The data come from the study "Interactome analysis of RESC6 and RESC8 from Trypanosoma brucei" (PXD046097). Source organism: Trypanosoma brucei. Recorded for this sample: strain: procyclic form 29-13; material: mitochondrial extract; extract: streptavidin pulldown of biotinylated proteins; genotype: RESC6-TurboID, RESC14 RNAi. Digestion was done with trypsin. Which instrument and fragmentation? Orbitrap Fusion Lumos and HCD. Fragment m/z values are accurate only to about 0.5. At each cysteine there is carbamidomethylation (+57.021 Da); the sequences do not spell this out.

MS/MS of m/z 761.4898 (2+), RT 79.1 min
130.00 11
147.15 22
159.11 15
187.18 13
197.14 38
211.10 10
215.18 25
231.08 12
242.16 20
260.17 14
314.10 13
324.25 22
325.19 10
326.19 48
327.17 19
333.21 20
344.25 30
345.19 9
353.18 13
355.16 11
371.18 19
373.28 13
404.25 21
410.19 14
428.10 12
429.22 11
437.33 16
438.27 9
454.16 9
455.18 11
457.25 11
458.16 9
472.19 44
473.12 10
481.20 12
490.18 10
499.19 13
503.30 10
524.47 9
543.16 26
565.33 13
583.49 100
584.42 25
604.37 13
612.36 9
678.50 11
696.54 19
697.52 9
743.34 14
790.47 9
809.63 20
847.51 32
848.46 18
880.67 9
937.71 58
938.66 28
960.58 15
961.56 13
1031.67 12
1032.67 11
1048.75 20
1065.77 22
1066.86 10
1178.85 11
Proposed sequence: LTELQGALIPLLLK [99%]
PTMs: none | Chemical formula: C72H128N16O19 | Theoretical neutral mass: 1520.9542 Da | Explained intensity: 50% | Backbone bonds with an ion: 11 of 13 | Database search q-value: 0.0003 | Protein match: ATP-dependent DEAD/H RNA helicase, putative (Tb11.02.4920, Q384W4) | Order not shown by the fragments: L1-T2, P10-L11
Assigned peaks:
147.15 y1
260.17 y2
373.28 y3
583.49 y5
696.54 y6
809.63 y7
880.67 y8
937.71 y9
1065.77 y10
1178.85 y11
215.18 b2
344.25 b3
457.25 b4
242.16 y2-H2O
678.50 y6-H2O
1048.75 y10-NH3
197.14 b2-H2O
326.19 b3-H2O
187.18 a2
584.42 y5 isotope
697.52 y6 isotope
938.66 y9 isotope
1066.86 y10 isotope